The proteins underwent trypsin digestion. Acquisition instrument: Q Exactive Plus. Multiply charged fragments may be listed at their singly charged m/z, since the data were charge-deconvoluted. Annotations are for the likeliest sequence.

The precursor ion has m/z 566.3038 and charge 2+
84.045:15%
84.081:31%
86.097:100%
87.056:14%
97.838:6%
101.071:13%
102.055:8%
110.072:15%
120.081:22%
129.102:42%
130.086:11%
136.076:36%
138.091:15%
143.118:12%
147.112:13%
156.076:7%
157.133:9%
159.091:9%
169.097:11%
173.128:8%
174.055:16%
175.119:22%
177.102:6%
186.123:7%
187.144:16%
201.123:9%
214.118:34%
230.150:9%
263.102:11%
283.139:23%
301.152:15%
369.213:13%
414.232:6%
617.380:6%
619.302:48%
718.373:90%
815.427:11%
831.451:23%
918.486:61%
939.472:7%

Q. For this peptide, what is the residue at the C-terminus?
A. R (arginine).

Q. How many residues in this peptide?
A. 10 residues.

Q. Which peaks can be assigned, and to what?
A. 84.045 [Imm-E-H2O], 86.097 [Imm-L/I], 87.056 [Imm-N], 102.055 [Imm-E], 173.128 [internal-SI-CO], 175.119 [y1], 186.123 [a2], 201.123 [internal-SI], 214.118 [b2], 283.139 [b3-H2O], 301.152 [b3], 414.232 [b4], 619.302 [y5], 718.373 [y6], 831.451 [y7], 918.486 [y8], 939.472 [b9-H2O]

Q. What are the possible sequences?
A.
  VNSIVSELDR: 0.99

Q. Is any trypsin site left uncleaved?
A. No site was missed.